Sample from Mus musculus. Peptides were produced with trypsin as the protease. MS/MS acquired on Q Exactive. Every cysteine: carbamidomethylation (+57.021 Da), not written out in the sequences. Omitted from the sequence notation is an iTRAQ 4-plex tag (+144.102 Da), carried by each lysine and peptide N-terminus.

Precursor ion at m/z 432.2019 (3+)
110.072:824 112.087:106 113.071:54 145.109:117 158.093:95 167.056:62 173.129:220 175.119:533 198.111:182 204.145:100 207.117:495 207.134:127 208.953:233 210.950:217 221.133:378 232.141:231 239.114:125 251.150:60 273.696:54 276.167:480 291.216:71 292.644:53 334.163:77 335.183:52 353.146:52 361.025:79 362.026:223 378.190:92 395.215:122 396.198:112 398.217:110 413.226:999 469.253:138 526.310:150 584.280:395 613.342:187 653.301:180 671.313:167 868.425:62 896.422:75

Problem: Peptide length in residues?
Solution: Number of residues: 10.

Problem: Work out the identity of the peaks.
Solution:
175.119,y1
276.167,y2
413.226,y3
207.117,y3++
526.310,y4
613.342,y5
232.141,b1
158.093,y1-NH3
395.215,y3-H2O
396.198,y3-NH3
198.111,y3-H2O++
868.425,y8-H3PO4
398.217,b3-H3PO4
469.253,b4-H3PO4
584.280,b5-H3PO4
671.313,b6-H3PO4
204.145,a1
239.114,HT internal
251.150,IH internal
110.072,immonium H
112.087,immonium R-NH3
145.109,whole tag

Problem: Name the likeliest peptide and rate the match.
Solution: {"SPS(+79.97)ADSIHTR": "95%"}

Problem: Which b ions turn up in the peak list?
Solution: b1.